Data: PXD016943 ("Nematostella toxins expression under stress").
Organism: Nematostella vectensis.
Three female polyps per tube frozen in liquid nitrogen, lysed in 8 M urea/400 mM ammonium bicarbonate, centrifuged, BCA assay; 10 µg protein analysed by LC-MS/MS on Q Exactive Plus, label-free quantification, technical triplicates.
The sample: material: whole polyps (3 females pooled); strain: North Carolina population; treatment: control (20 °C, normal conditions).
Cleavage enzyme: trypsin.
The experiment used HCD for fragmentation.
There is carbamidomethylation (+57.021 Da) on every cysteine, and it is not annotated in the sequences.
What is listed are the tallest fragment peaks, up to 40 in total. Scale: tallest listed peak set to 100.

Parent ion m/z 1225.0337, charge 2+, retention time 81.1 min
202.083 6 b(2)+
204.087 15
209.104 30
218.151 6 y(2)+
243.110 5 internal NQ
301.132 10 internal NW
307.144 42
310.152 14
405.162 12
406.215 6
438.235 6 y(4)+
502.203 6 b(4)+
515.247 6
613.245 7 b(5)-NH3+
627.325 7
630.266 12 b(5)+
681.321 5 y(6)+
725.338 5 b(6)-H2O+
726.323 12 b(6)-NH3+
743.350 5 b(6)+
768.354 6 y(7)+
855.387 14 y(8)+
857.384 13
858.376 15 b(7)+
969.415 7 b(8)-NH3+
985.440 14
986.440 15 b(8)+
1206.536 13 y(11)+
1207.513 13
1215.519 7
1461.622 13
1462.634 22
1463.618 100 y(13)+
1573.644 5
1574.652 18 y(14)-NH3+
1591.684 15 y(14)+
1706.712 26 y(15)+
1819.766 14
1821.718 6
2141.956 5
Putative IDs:
1. SNWNQLDQPCSTYSSNEGYAK (0.99)
Mods: only the fixed ones; Calculated monoisotopic mass: 2448.0288 Da; Error: +9.8 ppm; Explained intensity: 56%; Cleavages seen: 12 of 20; Measured neutral mass: 2448.053 Da; Residues whose order the peaks leave open: S1-N2, W3-N4, P9-C10, S11-Y13, N16-E17, G18-Y19, A20-K21